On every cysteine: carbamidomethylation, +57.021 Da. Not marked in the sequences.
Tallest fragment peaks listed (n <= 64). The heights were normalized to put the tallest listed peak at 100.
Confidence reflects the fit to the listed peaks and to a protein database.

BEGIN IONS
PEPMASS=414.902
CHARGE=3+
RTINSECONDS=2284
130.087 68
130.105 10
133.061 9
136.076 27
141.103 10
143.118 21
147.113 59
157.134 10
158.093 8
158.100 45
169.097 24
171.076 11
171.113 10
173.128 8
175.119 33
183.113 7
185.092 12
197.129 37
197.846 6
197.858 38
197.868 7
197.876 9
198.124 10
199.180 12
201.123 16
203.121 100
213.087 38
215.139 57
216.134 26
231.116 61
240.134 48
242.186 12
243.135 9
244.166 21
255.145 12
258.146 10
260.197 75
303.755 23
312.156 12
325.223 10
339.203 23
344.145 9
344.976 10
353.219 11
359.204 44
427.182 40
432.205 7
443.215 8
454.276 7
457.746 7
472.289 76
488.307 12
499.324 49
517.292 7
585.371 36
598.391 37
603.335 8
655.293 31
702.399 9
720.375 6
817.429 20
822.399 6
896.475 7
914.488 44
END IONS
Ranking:
* ISKPDVDLDLK [almost certain, 99%]
Chemical formula: C55H95N13O19
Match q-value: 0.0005
From protein: AHNAK nucleoprotein (AHNAK, A0A3Q2HJF2)
Position in protein: 4838-4848
Organism: Equus caballus
Observed mass: 1241.684 Da
Interpreted peaks: 130.087 [y1-NH3], 147.113 [y1], 173.128 [a2], 183.113 [b2-H2O], 201.123 [b2], 242.186 [y2-H2O], 260.197 [y2], 312.156 [internal PDV], 344.145 [internal DLD], 427.182 [internal PDVD], 443.215 [internal DVDL], 457.746 [y8^2], 488.307 [y4], 603.335 [y5], 655.293 [internal PDVDLD], 702.399 [y6], 817.429 [y7], 896.475 [y8-H2O], 914.488 [y8]

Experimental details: Taxon: Equus caballus. Sample conditions: material: dental pulp of cheek tooth; extract: guanidine hydrochloride extract. The protease used was trypsin. MS instrument: Q Exactive HF.